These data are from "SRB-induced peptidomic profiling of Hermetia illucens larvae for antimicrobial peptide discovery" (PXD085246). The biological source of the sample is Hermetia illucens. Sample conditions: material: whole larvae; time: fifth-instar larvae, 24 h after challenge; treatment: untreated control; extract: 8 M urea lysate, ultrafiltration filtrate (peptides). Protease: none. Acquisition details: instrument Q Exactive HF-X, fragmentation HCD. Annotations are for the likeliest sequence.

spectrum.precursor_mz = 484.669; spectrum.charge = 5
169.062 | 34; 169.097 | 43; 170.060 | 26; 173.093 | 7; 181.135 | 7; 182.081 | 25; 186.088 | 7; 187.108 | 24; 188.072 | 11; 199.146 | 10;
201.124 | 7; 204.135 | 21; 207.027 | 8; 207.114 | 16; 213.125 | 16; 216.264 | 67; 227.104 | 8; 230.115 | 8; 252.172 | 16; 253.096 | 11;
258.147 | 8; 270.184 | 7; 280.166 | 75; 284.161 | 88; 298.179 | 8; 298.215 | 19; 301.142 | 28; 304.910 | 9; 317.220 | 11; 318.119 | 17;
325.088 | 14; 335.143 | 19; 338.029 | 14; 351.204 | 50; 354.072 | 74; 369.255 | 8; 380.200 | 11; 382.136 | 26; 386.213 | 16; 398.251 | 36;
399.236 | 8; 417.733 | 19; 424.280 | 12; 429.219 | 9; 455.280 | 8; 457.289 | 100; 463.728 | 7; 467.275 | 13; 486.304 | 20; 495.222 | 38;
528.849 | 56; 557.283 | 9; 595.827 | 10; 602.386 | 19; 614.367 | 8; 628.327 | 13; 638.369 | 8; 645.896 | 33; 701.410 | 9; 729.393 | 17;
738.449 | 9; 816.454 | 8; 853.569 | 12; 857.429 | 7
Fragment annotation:
- 204.135: y2
- 317.220: y3
- 528.849: y10++
- 602.386: y11++
- 645.896: y12++
- 738.449: y14++
- 230.115: b3
- 557.283: b6
- 628.327: b7
- 857.429: b9
- 429.219: b9++
- 187.108: y2-NH3
- 701.410: y13-NH3++
- 463.728: b10-H2O++
Top candidate: AGTNRGATQSGQSFGATRKILLGK
Estimated probability: 90%
Calculated monoisotopic mass: 2418.3092 Da
Share of listed intensity explained: 17%
Bonds covered: 10 of 23
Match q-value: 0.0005
Protein's organism: Hermetia illucens
Measured neutral mass: 2418.309 Da